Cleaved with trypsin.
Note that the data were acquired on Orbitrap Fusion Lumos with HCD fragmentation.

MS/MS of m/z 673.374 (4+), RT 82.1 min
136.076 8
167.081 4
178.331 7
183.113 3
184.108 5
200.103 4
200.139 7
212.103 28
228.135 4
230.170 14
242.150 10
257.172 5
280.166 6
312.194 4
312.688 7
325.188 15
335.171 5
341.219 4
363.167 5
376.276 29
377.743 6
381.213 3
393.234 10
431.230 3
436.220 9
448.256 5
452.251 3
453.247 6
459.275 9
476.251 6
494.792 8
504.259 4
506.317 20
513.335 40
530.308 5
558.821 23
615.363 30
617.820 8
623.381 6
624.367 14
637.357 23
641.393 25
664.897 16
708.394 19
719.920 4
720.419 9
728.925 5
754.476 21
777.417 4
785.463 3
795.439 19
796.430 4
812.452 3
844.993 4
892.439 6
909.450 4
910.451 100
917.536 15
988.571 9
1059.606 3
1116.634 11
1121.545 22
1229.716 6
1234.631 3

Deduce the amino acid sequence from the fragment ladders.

The precursor sits at m/z 673.374 with charge 4+, so the neutral mass is 2689.467 Da.

Stepping through the y ions from the C-terminus, beginning from water plus a proton (19.018):
y1 376.276: +357.258 = K(+229.16)
y2 513.335: +137.059 = H
y3 641.393: +128.058 = Q
y4 754.476: +113.083 = L/I
y5 917.536: +163.060 = Y
y6 988.571: +71.035 = A
y7 1059.606: +71.035 = A
y8 1116.634: +57.028 = G
y9 1229.716: +113.082 = L/I
From the last y ion to the intact peptide (MH+): 1460.76 = a stretch of undetermined residues

b series from the N-terminal end, starting value H+ (1.007):
b1 393.234: +392.227 = Y with the terminal +229.16
b2 506.317: +113.083 = L/I
b3 637.357: +131.040 = M
b4 708.394: +71.037 = A
b6 910.451: +202.057 = a mass that would fit D + S
b8 1121.545: +211.094 = a mass that would fit N + P
b9 1234.631: +113.086 = L/I

The complement of y 1229.716 lies 227.13 from b 1234.631: a mass that would fit A + R, or L/I + N, or Q + V

Combined: [TMT6plex]-YLMA[202.057 Da][211.094 Da]L[227.13 Da]LGAAYLQHK[TMT6plex]. These steps give only the mass of each gap. L stands for leucine or isoleucine, which have the same mass.

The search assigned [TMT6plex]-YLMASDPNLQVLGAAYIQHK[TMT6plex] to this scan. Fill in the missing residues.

202.057: SD, 202.059 by calculation
211.094: PN, 211.096 by calculation
227.13: QV, 227.127 by calculation
The whole peptide comes to 2689.467 Da, against 2689.467 measured.

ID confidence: 0.99
Labelled peaks: 136.076: imm Y | 184.108: internal PN-CO | 200.103: internal GAA | 200.139: internal NL-CO | 212.103: internal PN | 228.135: internal NL | 230.170: cleaved tag | 242.150: internal LQ | 257.172: y2++ | 312.688: y3-NH3++ | 325.188: internal PNL | 341.219: internal LQV | 363.167: internal GAAY | 376.276: y1 | 377.743: y4++ | 393.234: b1 | 453.247: internal PNLQ | 459.275: y5++ | 476.251: internal AYIQ | 494.792: y6++ | 506.317: b2 | 513.335: y2 | 530.308: y7++ | 558.821: y8++ | 615.363: y9++ | 623.381: y3-H2O | 624.367: y3-NH3 | 637.357: b3 | 641.393: y3 | 664.897: y10++ | 708.394: b4 | 720.419: y11-NH3++ | 728.925: y11++ | 754.476: y4 | 777.417: b5-H2O | 785.463: y12++ | 892.439: b6-H2O | 910.451: b6 | 917.536: y5 | 988.571: y6 | 1059.606: y7 | 1116.634: y8 | 1121.545: b8 | 1229.716: y9 | 1234.631: b9